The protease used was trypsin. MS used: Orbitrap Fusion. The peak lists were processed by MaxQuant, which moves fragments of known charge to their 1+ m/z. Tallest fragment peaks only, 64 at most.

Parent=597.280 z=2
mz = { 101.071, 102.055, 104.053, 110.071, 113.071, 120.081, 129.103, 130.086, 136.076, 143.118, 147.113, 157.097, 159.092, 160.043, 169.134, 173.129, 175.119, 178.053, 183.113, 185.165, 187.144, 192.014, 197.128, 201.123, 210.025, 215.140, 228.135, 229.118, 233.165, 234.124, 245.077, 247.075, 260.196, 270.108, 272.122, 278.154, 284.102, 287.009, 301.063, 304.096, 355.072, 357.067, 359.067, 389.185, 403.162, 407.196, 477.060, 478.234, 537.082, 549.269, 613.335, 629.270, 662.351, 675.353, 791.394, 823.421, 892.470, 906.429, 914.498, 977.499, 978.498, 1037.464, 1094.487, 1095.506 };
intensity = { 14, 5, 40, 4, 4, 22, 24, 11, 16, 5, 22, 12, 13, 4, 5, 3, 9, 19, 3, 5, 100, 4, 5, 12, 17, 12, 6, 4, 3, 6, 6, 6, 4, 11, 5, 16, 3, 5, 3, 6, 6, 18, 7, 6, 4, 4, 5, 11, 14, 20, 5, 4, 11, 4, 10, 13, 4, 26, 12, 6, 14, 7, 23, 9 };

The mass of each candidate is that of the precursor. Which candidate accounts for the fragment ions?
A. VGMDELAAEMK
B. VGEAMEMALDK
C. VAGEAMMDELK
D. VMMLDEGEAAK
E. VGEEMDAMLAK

A = VGMDELAAEMK. Matched b and y fragment ions: 12 for A, 4 for B, 4 for C, 2 for D and 4 for E.

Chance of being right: 0.99
Interpreted peaks:
104.053 imm. M
906.429 y(8)
129.103 a(2)
1094.487 y(10)
147.113 y(1)
549.269 y(5)
278.154 y(2)
157.097 b(2)
662.351 y(6)
130.086 y(1)-NH3
478.234 y(4)
791.394 y(7)
1037.464 y(9)
304.096 internal GMD
389.185 y(3)-H2O
272.122 internal AAE
102.055 imm. E
403.162 b(4)
407.196 y(3)